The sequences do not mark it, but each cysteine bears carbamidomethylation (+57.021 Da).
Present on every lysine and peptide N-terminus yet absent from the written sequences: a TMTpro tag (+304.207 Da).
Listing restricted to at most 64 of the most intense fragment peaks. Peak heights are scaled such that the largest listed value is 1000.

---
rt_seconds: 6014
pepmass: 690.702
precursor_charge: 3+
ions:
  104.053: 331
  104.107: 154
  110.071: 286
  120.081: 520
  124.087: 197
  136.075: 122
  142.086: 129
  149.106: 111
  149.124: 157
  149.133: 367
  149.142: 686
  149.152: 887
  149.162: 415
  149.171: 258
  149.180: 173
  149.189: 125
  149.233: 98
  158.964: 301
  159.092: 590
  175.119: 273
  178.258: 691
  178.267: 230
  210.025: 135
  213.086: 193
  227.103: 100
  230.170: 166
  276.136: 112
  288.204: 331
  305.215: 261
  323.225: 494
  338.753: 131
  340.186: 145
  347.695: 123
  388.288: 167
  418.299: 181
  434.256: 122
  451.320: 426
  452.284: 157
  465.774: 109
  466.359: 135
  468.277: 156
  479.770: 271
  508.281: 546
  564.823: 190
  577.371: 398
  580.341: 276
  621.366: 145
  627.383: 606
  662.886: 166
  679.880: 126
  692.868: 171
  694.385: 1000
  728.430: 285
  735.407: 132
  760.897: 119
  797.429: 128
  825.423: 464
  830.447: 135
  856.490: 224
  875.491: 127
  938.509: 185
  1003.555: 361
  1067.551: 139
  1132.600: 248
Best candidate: FQNMLEFQTPELLR
Confidence: 90%
Runners-up: none close
Modified residues: only the fixed ones | Calculated mass: 2069.0940 Da | Intensity explained: 35% | Cleavages seen: 11 of 13 | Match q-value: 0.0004 | Source protein: 3'-5' RNA helicase YTHDC2 (Ythdc2, B2RR83) | Position in protein: 772-785 | Taxon: Mus musculus | Precursor neutral mass: 2069.084 Da
Matched peaks:
694.39 → b3
627.38 → y5
120.08 → F immonium
825.42 → b4
1003.56 → y8
104.05 → M immonium
288.20 → y2
728.43 → y6
580.34 → b2
175.12 → y1
305.22 → intact tag
1132.60 → y9
856.49 → y7
938.51 → b5
452.28 → b1
340.19 → internal-PEL
1067.55 → b6
797.43 → a4

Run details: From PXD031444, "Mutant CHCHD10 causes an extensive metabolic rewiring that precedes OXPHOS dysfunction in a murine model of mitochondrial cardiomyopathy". The sample comes from Mus musculus. Sample conditions: material: heart. Digested with trypsin. Instrument and fragmentation method: Orbitrap Fusion Lumos, HCD.